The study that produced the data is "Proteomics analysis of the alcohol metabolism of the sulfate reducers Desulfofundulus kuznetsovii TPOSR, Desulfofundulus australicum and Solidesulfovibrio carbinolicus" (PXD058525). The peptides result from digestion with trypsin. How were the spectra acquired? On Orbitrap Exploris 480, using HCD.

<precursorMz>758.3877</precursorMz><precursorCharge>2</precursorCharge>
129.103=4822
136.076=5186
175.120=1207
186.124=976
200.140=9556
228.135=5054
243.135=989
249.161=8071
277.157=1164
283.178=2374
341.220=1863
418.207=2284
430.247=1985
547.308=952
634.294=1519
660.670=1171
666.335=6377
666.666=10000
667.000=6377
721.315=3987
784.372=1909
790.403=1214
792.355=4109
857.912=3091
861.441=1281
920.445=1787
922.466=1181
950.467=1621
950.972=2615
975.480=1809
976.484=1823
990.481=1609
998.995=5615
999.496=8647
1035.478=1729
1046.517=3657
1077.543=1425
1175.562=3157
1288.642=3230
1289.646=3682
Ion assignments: 129.103 is y1-18, 200.140 is a2, 228.135 is b2, 341.220 is b3, 547.308 is y5, 790.403 is y7, 861.441 is y8, 975.480 is y9, 976.484 is y9 iso1, 1046.517 is y10, 1175.562 is y11, 1288.642 is y12, 1289.646 is y12 iso1
Possible identities:
1) NILEANANEASELK, near certain, 99%
Elemental formula: C63H106N18O25 | Mass error: +2.1 ppm | Matched intensity: 32% | Observed mass: 1514.761 Da | Order not shown by the fragments: N1-I2, N8-E9, A10-K14
Likely interfering peptide: YIPGKFFNASLDKASTDNER (3+, m/z 758.38): 175.120 is y1, 277.157 is b2, 418.207 is y3, 721.315 is y6, 792.355 is y7, 920.445 is y8, 1035.478 is y9